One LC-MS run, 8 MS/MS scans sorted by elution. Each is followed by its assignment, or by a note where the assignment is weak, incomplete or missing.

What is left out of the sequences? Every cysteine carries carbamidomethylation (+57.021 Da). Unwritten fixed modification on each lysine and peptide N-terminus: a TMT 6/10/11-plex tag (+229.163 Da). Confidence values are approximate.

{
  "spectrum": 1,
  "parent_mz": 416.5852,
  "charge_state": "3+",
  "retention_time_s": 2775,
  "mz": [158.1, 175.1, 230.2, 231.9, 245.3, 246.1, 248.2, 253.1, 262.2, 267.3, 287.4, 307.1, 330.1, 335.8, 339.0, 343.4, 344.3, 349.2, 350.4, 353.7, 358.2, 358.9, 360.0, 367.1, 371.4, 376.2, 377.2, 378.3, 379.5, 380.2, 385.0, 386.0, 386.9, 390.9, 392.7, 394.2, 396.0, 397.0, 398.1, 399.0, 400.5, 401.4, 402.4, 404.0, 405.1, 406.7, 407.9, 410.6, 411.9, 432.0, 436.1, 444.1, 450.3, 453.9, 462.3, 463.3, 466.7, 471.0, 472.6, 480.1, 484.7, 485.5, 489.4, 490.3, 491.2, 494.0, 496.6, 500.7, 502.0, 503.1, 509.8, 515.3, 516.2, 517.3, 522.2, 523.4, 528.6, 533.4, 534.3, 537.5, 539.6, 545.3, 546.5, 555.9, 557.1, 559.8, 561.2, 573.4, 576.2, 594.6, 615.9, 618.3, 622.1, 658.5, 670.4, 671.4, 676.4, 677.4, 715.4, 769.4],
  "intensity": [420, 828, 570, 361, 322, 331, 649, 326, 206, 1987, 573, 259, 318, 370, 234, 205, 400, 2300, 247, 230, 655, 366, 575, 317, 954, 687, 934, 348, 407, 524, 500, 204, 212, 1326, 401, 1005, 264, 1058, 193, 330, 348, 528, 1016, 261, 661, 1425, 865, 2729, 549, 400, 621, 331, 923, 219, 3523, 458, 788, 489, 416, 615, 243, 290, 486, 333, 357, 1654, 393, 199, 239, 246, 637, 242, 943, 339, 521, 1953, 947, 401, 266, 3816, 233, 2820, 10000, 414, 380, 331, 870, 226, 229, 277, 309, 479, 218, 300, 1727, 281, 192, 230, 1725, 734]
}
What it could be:
- FRPGVLSSR, 99%
Molecular formula: C53[13C]4H95N16[15N]O14; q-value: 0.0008; Protein's organism: Homo sapiens; Cleavage: one end was not made by the enzyme
Assigned peaks: 175.1 -> y1; 262.2 -> y2; 462.3 -> y4; 561.2 -> y5; 618.3 -> y6; 715.4 -> y7; 377.2 -> b1; 533.4 -> b2; 267.3 -> b2^2; 394.2 -> b5^2; 450.3 -> b6^2; 494.0 -> b7^2; 537.5 -> b8^2; 516.2 -> b2-NH3; 349.2 -> y3 or a1; 410.6 -> precursor-H2O^3; 463.3 -> y4 iso1; 517.3 -> b2-NH3 iso1

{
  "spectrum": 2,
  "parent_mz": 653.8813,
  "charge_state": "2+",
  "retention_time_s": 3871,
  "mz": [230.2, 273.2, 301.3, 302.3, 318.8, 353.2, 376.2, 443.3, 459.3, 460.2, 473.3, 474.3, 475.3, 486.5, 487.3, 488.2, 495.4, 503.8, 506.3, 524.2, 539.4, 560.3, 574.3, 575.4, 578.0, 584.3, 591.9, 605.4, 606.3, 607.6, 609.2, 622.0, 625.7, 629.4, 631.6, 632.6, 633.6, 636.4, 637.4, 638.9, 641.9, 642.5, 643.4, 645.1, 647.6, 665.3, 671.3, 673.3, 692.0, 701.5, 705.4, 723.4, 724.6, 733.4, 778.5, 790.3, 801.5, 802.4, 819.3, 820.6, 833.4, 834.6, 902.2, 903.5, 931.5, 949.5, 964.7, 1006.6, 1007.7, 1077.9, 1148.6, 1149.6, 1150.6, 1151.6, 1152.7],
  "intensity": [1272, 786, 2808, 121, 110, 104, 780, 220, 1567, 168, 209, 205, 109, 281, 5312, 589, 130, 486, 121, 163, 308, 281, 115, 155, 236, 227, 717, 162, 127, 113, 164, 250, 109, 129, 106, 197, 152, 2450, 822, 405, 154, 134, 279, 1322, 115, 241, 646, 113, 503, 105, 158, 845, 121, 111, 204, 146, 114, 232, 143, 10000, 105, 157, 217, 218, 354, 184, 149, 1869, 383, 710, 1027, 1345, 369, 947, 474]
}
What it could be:
- AWPSPYK, 99%
Molecular formula: C58[13C]8H97N11[15N]2O14; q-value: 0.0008; Protein's organism: Homo sapiens; Cleavage: one end was not made by the enzyme
Assigned peaks: 376.2 -> y1; 539.4 -> y2; 636.4 -> y3; 723.4 -> y4; 820.6 -> y5; 1006.6 -> y6; 503.8 -> y6^2; 301.3 -> b1; 487.3 -> b2; 584.3 -> b3; 671.3 -> b4; 931.5 -> b6; 802.4 -> y5-H2O; 273.2 -> a1; 459.3 -> a2; 643.4 -> a4; 903.5 -> a6; 645.1 -> precursor-H2O^2; 488.2 -> b2 iso1; 637.4 -> y3 iso1; 724.6 -> y4 iso1; 1007.7 -> y6 iso1

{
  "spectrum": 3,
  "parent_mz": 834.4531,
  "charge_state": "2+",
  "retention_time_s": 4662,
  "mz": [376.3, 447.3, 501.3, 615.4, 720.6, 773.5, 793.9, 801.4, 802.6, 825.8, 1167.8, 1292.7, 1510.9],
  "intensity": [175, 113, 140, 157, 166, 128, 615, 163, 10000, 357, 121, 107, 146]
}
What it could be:
- SLANWM[+15.9949]CLAK, 90%
Molecular formula: C68[13C]8H124N16[15N]2O19S2; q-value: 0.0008; Protein's organism: Homo sapiens; Cleavage: one end was not made by the enzyme
Assigned peaks: 376.3 -> y1; 447.3 -> y2; 501.3 -> b3; 615.4 -> b4; 801.4 -> b5; 1292.7 -> b9

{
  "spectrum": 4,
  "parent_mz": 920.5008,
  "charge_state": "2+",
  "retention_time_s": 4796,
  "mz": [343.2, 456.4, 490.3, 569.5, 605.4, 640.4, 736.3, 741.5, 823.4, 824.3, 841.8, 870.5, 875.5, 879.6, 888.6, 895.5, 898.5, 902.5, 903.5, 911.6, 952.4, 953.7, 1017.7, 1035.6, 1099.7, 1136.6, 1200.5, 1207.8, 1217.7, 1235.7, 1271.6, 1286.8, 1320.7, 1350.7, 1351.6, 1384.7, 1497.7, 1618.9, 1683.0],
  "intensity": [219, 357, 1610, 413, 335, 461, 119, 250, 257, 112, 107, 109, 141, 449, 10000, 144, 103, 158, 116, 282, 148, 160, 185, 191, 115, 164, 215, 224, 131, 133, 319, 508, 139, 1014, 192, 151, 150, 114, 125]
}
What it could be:
- LLLATM[+15.9949]ESMN[+0.9840]GGK, 99%
Molecular formula: C73[13C]8H140N16[15N]2O25S2; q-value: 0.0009; Protein's organism: Homo sapiens
Assigned peaks: 490.3 -> y3; 605.4 -> y4; 736.3 -> y5; 823.4 -> y6; 1200.5 -> y9; 1271.6 -> y10; 343.2 -> b1; 456.4 -> b2; 569.5 -> b3; 640.4 -> b4; 741.5 -> b5; 888.6 -> b6; 1235.7 -> b9; 1350.7 -> b10; 870.5 -> b6-H2O; 911.6 -> precursor-H2O^2; 824.3 -> y6 iso1; 1351.6 -> b10 iso1

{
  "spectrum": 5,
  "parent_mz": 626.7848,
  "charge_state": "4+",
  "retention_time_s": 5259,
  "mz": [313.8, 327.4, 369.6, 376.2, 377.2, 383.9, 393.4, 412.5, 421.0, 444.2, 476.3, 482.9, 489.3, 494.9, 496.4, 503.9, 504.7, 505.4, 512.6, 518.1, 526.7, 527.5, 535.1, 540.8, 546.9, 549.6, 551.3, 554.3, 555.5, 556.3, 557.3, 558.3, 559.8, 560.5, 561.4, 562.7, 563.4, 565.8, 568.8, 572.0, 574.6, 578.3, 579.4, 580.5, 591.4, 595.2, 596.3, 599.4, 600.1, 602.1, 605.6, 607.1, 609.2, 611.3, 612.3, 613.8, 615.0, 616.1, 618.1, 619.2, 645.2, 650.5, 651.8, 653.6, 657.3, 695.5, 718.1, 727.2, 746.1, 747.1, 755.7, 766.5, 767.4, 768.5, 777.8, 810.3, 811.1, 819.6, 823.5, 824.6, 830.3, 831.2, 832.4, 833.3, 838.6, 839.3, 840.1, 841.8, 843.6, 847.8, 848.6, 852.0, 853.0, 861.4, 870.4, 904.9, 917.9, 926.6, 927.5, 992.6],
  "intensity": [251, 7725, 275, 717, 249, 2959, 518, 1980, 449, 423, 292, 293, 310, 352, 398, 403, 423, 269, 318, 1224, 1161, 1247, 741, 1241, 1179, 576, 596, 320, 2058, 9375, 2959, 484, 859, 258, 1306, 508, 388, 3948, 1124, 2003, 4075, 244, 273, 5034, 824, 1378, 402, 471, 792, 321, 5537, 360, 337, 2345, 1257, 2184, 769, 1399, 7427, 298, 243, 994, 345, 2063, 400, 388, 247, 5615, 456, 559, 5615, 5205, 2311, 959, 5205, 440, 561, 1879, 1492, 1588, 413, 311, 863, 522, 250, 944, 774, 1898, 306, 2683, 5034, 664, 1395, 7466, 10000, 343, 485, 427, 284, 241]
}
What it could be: no reliable match

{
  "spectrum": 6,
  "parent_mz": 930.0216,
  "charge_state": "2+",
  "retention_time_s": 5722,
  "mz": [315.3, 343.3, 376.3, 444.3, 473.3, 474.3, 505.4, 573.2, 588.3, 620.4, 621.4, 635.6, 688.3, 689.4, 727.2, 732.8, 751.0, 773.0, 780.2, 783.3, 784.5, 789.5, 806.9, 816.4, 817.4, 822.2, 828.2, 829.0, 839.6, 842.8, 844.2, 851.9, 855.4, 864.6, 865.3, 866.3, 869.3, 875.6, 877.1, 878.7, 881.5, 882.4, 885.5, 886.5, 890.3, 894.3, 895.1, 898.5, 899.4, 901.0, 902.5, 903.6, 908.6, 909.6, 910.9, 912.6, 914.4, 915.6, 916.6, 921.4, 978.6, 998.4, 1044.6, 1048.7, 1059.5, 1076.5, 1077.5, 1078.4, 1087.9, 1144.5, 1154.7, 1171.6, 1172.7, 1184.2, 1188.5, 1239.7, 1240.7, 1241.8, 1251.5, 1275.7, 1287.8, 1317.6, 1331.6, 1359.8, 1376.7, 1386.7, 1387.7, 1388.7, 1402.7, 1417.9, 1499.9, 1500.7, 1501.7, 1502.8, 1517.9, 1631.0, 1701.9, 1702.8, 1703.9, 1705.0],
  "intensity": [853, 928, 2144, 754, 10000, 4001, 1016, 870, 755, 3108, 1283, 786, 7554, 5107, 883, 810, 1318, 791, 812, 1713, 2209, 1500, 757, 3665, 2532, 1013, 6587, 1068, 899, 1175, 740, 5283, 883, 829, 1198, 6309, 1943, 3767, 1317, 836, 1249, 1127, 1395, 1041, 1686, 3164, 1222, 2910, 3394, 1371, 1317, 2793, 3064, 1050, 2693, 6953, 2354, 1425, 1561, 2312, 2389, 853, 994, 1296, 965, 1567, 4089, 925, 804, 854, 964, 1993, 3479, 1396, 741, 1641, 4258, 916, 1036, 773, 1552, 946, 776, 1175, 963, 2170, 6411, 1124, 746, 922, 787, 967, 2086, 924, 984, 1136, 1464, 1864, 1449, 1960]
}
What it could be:
- LTEDQIFYFPK, 99%
Molecular formula: C84[13C]8H137N15[15N]2O23; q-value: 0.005; Protein's organism: Homo sapiens; Cleavage: one end was not made by the enzyme
Assigned peaks: 376.3 -> y1; 473.3 -> y2; 620.4 -> y3; 783.3 -> y4; 1171.6 -> y7; 343.3 -> b1; 444.3 -> b2; 573.2 -> b3; 688.3 -> b4; 816.4 -> b5; 1076.5 -> b7; 1239.7 -> b8; 1386.7 -> b9; 1499.9 -> y10-NH3; 1059.5 -> b7-NH3; 315.3 -> a1; 474.3 -> y2 iso1; 621.4 -> y3 iso1

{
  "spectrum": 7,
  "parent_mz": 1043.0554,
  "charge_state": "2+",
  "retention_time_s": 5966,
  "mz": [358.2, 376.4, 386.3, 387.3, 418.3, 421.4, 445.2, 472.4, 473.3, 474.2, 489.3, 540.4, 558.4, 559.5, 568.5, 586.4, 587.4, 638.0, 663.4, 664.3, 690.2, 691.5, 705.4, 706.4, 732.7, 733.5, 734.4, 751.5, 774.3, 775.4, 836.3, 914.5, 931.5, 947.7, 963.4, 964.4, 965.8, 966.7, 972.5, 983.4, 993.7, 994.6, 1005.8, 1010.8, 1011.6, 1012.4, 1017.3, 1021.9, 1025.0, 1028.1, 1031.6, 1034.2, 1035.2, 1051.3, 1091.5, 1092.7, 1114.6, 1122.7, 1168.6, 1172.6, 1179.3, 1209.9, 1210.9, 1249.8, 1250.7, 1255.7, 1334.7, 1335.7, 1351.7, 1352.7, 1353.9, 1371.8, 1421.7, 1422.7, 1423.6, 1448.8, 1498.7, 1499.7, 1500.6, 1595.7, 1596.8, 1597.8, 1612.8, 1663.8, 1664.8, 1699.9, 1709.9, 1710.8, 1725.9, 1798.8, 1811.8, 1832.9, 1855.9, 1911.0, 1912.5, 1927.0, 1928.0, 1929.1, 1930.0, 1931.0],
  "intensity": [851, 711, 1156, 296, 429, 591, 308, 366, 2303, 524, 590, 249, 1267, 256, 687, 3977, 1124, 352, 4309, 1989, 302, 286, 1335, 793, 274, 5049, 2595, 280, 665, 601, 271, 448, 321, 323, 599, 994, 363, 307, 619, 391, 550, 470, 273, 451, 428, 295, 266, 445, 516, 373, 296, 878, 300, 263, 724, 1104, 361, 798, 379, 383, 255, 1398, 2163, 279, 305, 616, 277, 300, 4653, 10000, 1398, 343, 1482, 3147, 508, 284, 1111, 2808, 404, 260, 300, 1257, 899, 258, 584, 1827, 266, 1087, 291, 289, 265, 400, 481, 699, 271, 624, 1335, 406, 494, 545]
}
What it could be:
- GVSLFPYGAGAGDLEFVR selected as M+1, 99%
Molecular formula: C94[13C]4H147N22[15N]O27; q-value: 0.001; Protein's organism: Homo sapiens
Assigned peaks: 421.4 -> y3; 663.4 -> y5; 963.4 -> y9; 1091.5 -> y11; 1351.7 -> y13; 1498.7 -> y14; 386.3 -> b2; 473.3 -> b3; 586.4 -> b4; 733.5 -> b5; 993.7 -> b7; 1249.8 -> b11; 1421.7 -> b13; 1663.8 -> b15; 1334.7 -> y13-NH3; 568.5 -> b4-H2O; 358.2 -> a2; 558.4 -> a4; 705.4 -> a5; 387.3 -> b2 iso1; 474.2 -> b3 iso1; 587.4 -> b4 iso1; 664.3 -> y5 iso1; 734.4 -> b5 iso1

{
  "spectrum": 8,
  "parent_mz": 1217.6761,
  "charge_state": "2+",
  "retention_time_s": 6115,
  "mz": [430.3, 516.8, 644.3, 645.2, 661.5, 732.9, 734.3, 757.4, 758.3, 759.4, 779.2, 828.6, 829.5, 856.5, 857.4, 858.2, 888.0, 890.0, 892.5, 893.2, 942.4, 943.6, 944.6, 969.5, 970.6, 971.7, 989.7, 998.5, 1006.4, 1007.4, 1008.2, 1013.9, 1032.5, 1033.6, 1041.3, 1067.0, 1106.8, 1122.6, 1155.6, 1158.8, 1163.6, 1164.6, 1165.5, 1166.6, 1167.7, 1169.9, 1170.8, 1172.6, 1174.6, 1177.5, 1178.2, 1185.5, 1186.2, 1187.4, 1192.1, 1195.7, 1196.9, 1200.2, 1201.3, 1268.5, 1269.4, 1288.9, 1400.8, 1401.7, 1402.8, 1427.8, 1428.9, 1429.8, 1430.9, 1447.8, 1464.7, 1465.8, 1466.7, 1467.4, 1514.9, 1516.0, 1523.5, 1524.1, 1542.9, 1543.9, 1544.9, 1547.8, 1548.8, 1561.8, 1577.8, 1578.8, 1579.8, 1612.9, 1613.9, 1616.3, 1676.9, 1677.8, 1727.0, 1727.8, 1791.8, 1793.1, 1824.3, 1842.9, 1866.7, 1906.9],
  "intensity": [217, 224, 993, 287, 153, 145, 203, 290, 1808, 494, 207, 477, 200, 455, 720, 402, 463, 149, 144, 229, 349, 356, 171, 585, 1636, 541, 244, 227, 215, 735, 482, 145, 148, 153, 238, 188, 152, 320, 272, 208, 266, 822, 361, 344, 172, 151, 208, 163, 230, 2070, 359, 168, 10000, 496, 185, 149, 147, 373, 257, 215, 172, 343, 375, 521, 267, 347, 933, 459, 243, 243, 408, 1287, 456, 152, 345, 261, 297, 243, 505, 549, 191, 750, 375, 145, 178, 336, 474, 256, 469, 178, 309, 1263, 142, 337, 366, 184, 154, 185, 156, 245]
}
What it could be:
- ISVN[+0.9840]NVLPVFDNLM[+15.9949]QQK, 45%
- ISVNN[+0.9840]VLPVFDNLM[+15.9949]QQK, 25%
- ISVNNVLPVFDN[+0.9840]LM[+15.9949]QQK, 20%
Too few site-determining ions to place the modification firmly.
Protein's organism: Homo sapiens
Assigned peaks (top candidate): 779.2 -> y4; 892.5 -> y5; 1006.4 -> y6; 1464.7 -> y10; 1676.9 -> y12; 430.3 -> b2; 644.3 -> b4; 758.3 -> b5; 857.4 -> b6; 970.6 -> b7; 1428.9 -> b11; 1542.9 -> b12; 1447.8 -> y10-NH3; 942.4 -> a7; 1400.8 -> a11; 1514.9 -> a12; 645.2 -> b4 iso1; 759.4 -> b5 iso1; 858.2 -> b6 iso1; 971.7 -> b7 iso1; 1429.8 -> b11 iso1; 1543.9 -> b12 iso1

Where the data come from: Source species: Homo sapiens. Exploratory study of the host proteome in bronchoalveolar lavage fluid supernatant from tuberculosis patients, comparing active pretreatment TB cases with clinically cured patients at the end of standard 6-month therapy (one of whom later relapsed). All ten patient samples were multiplexed in a single TMT 10-plex set and fractionated into 10 fractions before LC-MS. The digestion used trypsin. Fragmentation by CID; spectra measured on Orbitrap Fusion Lumos. The fragment scans are low resolution (about ±0.5 m/z).